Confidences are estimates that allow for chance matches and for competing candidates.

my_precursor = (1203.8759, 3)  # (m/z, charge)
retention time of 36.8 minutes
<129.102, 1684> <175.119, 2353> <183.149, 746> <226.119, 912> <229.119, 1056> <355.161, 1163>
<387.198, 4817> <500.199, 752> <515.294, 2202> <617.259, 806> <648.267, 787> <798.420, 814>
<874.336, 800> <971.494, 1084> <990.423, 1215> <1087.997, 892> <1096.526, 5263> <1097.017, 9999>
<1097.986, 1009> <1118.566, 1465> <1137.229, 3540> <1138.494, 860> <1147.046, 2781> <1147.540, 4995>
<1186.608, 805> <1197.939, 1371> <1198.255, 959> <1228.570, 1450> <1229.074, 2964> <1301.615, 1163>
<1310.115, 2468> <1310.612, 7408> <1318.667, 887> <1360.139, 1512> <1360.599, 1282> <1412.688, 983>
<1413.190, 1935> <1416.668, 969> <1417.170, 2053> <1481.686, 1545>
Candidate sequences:
#1 LDSSNMENVYYTPQEFDEQ[+0.9840]SLFNENVKPDR (weak)
#2 LDSSNMENVYYTPQ[+0.9840]EFDEQSLFNENVKPDR (very weak)
#3 LDSSNMENVYYTPQEFDEQSLFNENVKPDR with an M+1 precursor (very weak)
Protein's organism: Akkermansia muciniphila
Peaks accounted for for the leading candidate: 175.119 = y1, 226.119 = int(PQ), 229.119 = b2, 355.161 = int(PQE), 387.198 = y3, 500.199 = b5-NH3, 515.294 = y4, 617.259 = int(PQEFD), 648.267 = b6, 874.336 = b8-NH3, 971.494 = y8, 990.423 = b9, 1087.997 = y18-H2O^2, 1097.017 = y18^2, 1118.566 = y9, 1147.540 = y19^2, 1229.074 = y20^2, 1301.615 = y21-H2O^2, 1310.612 = y21^2, 1318.667 = y11, 1360.139 = y22^2, 1417.170 = y23^2, 1481.686 = y24^2

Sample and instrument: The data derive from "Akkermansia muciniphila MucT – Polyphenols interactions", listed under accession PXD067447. The biological source of the sample is Akkermansia muciniphila ATCC BAA-835. The sample: strain: MucT (ATCC BAA-835); material: cells; medium: basal medium; treatment: vehicle control; time: 21 h. Proteolysis: trypsin. Spectra from Orbitrap Exploris 480, fragmentation method HCD.